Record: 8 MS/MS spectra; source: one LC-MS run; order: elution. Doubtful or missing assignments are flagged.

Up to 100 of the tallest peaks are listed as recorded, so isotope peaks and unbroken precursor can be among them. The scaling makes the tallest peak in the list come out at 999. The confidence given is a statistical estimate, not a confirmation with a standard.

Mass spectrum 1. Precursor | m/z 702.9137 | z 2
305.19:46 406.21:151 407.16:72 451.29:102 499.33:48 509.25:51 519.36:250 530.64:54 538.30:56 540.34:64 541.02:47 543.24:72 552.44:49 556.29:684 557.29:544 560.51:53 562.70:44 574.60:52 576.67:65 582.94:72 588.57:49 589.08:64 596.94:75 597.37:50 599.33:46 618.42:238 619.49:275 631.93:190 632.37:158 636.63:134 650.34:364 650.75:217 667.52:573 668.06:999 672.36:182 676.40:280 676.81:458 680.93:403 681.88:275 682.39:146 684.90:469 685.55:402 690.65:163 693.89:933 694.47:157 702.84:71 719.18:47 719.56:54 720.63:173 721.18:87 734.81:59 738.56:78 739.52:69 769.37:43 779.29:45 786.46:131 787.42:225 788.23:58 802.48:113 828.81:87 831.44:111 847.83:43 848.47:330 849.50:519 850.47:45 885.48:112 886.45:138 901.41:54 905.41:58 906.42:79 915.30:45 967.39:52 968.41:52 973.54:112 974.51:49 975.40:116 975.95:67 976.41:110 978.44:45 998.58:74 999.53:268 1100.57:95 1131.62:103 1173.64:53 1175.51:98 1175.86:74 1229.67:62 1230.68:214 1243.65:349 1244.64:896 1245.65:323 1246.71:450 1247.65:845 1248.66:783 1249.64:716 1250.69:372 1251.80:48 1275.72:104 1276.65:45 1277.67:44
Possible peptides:
1. [TMTpro]-TLVTEGPGAVR with an M+1 precursor, probability 0.99
Ion assignments:
499.33  y5
556.29  y6
786.46  y8
885.48  y9
998.58  y10
406.21  b1
519.36  b2
618.42  b3
719.56  b4
848.47  b5
905.41  b6
1229.67  b10
538.30  y6-H2O
769.37  y8-NH3

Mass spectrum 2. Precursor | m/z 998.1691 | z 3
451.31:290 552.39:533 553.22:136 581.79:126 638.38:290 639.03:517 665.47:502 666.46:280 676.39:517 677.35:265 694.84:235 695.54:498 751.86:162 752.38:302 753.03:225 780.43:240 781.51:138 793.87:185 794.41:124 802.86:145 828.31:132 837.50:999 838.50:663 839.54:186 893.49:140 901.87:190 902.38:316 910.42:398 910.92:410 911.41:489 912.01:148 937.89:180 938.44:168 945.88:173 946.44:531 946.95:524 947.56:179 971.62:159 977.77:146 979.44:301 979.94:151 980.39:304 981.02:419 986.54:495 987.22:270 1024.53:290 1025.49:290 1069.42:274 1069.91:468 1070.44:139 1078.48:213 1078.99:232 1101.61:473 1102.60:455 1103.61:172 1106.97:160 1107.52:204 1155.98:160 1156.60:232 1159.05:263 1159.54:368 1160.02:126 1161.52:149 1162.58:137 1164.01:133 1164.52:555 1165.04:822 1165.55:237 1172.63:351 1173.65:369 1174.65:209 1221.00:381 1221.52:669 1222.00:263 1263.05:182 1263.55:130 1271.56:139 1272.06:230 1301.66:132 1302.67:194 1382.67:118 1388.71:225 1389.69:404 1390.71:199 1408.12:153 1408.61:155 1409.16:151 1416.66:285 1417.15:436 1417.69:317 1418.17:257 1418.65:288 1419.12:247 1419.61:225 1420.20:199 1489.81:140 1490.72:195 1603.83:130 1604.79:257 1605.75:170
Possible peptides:
1. [TMTpro]-GAGADAYN[Deamidated]HNLNTSEATYGDITK[TMTpro], probability 0.70
2. [TMTpro]-GAGADAYNHN[Deamidated]LNTSEATYGDITK[TMTpro], probability 0.10
3. [TMTpro]-GAGADAYNHNLN[Deamidated]TSEATYGDITK[TMTpro], probability 0.05
Ion assignments (first sequence):
451.31  y1
552.39  y2
665.47  y3
780.43  y4
837.50  y5
1101.61  y7
1172.63  y8
1301.66  y9
1388.71  y10
1489.81  y11
1603.83  y12
1159.54  y18++
676.39  b5
910.42  b7
1025.49  b8
581.79  b9++
639.03  b10++
1389.69  b11
695.54  b11++
752.38  b12++
1604.79  b13
911.41  b15++
946.44  b16++
1078.99  b18++
1106.97  b19++
1164.52  b20++
1221.52  b21++
1271.56  b22++
802.86  b13++ or y12++
553.22  y2 13C
666.46  y3 13C
677.35  b5 13C
781.51  y4 13C
838.50  y5 13C
1390.71  b11 13C
1605.75  b13 13C

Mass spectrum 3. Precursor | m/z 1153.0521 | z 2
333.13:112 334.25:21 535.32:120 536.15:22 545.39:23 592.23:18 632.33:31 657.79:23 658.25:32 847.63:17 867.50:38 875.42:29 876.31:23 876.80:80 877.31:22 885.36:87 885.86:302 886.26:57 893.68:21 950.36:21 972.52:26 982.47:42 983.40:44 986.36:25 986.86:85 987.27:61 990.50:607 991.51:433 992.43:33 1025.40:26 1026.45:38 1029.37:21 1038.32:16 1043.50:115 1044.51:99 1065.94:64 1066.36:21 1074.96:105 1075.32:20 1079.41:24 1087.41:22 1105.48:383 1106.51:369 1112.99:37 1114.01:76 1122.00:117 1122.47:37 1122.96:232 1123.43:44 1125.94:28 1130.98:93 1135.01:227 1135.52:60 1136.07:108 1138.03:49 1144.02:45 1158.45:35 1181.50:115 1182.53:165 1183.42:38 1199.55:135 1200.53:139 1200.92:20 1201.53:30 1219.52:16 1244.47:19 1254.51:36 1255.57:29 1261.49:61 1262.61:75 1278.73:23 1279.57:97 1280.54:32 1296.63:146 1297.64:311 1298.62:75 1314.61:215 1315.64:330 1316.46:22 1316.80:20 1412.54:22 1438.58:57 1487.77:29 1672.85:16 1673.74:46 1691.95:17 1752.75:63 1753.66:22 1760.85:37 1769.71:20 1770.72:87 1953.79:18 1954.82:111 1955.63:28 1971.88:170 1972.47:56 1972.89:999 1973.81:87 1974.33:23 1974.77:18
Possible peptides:
1. [TMTpro]-TEGPWDDRGPAWSPDGTR with an M+1 precursor, probability 0.99
Ion assignments:
333.13  y3
545.39  y5
632.33  y6
986.36  y9
1043.50  y10
1199.55  y11
1314.61  y12
657.79  y12++
1769.71  y16
885.86  y16++
535.32  b2
592.23  b3
875.42  b5
990.50  b6
1105.48  b7
1261.49  b8
1672.85  b12
1971.88  b15
1025.40  y10-H2O
1026.45  y10-NH3
1181.50  y11-H2O
1182.53  y11-NH3
1296.63  y12-H2O
1297.64  y12-NH3
1412.54  y13-NH3
1752.75  y16-NH3
972.52  b6-H2O
1087.41  b7-H2O
1244.47  b8-NH3
1953.79  b15-H2O
1954.82  b15-NH3
536.15  b2 13C
991.51  b6 13C
1183.42  y11-NH3 13C
1298.62  y12-NH3 13C
1753.66  y16-NH3 13C
1955.63  b15-NH3 13C

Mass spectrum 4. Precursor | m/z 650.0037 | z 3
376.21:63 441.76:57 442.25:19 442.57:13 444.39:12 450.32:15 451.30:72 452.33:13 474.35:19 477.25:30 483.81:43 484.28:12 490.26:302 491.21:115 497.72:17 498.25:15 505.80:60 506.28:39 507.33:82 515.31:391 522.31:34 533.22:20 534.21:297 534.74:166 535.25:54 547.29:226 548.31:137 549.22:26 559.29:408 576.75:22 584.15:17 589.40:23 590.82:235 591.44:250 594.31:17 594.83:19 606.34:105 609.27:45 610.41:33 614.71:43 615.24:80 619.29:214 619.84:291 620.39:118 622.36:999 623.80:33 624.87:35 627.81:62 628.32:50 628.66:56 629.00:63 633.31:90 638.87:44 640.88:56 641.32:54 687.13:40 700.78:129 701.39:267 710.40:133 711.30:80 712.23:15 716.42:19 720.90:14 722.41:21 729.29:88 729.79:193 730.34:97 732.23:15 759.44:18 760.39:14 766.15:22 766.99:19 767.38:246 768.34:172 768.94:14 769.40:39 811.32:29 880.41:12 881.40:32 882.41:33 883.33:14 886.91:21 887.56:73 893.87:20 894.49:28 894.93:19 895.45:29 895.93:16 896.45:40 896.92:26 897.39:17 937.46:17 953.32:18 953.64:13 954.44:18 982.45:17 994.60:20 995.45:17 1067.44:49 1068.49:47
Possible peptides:
1. [TMTpro]-YDDLAAGGLGYGPAFR with an M+1 precursor, probability 0.90
Ion assignments:
490.26  y4
547.29  y5
710.40  y6
767.38  y7
811.32  b4
882.41  b5
1067.44  b8
534.21  b8++
590.82  b9++
619.29  b10++
700.78  b11++
729.79  b12++
491.21  y4 13C
711.30  y6 13C
883.33  b5 13C

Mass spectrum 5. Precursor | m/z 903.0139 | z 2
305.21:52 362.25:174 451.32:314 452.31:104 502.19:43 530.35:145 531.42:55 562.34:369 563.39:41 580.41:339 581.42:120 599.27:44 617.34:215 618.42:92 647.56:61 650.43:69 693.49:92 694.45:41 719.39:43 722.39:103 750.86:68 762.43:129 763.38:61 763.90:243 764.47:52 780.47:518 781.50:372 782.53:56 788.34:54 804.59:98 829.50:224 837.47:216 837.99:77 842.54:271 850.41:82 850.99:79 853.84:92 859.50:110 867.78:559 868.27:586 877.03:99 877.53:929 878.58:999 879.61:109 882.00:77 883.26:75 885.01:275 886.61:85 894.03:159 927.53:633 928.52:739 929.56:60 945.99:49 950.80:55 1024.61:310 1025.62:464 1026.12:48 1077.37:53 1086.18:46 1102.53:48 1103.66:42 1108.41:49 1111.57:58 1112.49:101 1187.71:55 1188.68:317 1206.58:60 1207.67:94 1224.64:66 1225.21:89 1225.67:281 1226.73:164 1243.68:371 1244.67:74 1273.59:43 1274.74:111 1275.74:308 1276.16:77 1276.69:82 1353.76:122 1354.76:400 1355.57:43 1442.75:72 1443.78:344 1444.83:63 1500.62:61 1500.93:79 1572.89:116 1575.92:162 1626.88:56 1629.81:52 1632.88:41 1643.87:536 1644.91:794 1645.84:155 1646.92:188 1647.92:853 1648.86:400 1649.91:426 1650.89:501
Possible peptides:
1. [TMTpro]-GPASYFPSIEK[TMTpro] with an M+1 precursor, probability 0.99
Ion assignments:
451.32  y1
580.41  y2
693.49  y3
877.53  y5
1024.61  y6
1187.71  y7
1274.74  y8
1442.75  y10
722.39  y10++
362.25  b1
530.35  b3
617.34  b4
927.53  b6
1111.57  b8
1224.64  b9
1353.76  b10
562.34  y2-H2O
859.50  y5-H2O
599.27  b4-H2O
762.43  b5-H2O
1206.58  b9-H2O
780.47  y4 or b5
452.31  y1 13C
531.42  b3 13C
581.42  y2 13C
618.42  b4 13C
694.45  y3 13C

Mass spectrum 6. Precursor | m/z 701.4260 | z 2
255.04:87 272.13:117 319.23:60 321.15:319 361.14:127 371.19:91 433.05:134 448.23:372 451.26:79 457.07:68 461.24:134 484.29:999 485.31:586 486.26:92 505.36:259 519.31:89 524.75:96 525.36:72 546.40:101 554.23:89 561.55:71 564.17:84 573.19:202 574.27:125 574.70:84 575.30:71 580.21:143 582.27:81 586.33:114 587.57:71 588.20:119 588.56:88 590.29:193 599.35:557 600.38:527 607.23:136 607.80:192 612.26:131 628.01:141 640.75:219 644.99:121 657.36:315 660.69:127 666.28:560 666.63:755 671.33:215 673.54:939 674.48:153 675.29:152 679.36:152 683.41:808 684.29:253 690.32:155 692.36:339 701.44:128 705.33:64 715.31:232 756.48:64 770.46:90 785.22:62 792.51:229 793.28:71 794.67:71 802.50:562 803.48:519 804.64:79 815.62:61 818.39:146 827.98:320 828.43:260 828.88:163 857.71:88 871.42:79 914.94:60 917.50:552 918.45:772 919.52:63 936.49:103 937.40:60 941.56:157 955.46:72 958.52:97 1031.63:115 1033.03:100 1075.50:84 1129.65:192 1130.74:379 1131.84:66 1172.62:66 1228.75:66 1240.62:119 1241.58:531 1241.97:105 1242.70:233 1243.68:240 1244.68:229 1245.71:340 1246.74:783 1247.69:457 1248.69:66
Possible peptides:
1. [TMTpro]-GVLLDDLVPR with an M+1 precursor, probability 0.65
Ion assignments:
272.13  y2
371.19  y3
484.29  y4
599.35  y5
461.24  b2
802.50  b5
917.50  b6
1129.65  b8
255.04  y2-NH3
582.27  y5-NH3
546.40  a3

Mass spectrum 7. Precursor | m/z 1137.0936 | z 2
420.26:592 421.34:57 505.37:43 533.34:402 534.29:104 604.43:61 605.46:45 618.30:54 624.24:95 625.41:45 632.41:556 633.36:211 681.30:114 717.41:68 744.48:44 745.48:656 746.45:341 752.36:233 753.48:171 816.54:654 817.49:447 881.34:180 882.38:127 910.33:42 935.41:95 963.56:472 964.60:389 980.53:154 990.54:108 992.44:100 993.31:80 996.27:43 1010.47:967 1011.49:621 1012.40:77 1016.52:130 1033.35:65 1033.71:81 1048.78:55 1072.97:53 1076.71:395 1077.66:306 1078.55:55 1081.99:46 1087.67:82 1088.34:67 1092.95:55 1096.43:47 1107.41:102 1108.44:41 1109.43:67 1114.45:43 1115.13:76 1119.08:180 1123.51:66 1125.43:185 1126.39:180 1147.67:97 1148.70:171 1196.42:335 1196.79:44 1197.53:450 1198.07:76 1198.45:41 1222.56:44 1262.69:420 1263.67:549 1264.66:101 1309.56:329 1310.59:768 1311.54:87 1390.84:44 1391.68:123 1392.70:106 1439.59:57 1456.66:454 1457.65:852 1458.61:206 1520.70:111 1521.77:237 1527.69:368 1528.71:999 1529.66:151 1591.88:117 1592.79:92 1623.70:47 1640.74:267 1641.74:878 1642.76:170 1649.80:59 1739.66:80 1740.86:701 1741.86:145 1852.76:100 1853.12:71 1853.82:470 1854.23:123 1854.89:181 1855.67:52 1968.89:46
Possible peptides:
1. [TMTpro]-DIVLAFLADEEAGGTYGAR with an M+1 precursor, probability 0.99
Ion assignments:
624.24  y6
681.30  y7
752.36  y8
881.34  y9
1010.47  y10
1125.43  y11
1196.42  y12
1309.56  y13
1456.66  y14
1527.69  y15
1640.74  y16
420.26  b1
533.34  b2
632.41  b3
745.48  b4
816.54  b5
963.56  b6
1076.71  b7
1147.67  b8
1262.69  b9
1391.68  b10
1520.70  b11
1591.88  b12
992.44  y10-H2O
1107.41  y11-H2O
1439.59  y14-NH3
1623.70  y16-NH3
505.37  a2
604.43  a3
717.41  a4
1048.78  a7
421.34  b1 13C
534.29  b2 13C
625.41  y6 13C
633.36  b3 13C
746.45  b4 13C
817.49  b5 13C
882.38  y9 13C
993.31  y10-H2O 13C
1011.49  y10 13C
1077.66  b7 13C
1392.70  b10 13C
1592.79  b12 13C

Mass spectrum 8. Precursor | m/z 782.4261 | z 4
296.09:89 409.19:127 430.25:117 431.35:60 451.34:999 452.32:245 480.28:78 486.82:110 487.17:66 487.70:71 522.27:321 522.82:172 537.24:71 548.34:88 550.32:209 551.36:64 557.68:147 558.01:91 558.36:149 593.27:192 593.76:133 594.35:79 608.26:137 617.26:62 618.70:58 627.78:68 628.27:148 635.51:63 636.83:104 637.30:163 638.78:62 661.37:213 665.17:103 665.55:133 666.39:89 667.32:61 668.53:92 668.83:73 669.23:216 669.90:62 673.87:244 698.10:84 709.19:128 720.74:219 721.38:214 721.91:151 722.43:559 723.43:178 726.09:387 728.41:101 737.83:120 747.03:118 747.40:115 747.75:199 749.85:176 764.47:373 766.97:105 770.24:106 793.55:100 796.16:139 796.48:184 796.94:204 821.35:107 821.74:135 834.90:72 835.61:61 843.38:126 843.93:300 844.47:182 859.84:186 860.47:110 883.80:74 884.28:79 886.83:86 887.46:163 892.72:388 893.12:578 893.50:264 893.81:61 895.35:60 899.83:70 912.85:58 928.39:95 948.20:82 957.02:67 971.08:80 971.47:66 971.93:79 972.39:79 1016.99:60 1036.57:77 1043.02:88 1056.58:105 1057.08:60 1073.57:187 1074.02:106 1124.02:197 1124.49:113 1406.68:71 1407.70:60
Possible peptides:
1. [TMTpro]-ASDPALLAAASWNLSC[Carbamidomethyl]VLTSAGDVK[TMTpro] with an M+1 precursor, probability 0.65
2. [TMTpro]-ASDPALLAAASWN[Deamidated]LSC[Carbamidomethyl]VLTSAGDVK[TMTpro], probability 0.25
The 1 Da shift has two readings: isotope or deamidation.
Ion assignments (first sequence):
451.34  y1
665.55  y3
722.43  y4
793.55  y5
971.08  y15++
972.39  b7
522.27  b8++
843.38  b14++
728.41  b5-H2O
550.32  y2 or a3
452.32  y1 13C
723.43  y4 13C

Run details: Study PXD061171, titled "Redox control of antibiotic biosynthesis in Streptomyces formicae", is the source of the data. The sample comes from Streptomyces formicae. The sample: material: whole-cell biomass; medium: SFM agar; time: 5 days growth. Protease for the digest: trypsin. Acquisition details: instrument Orbitrap Eclipse, fragmentation CID. The fragment scans are low resolution (about ±0.5 m/z).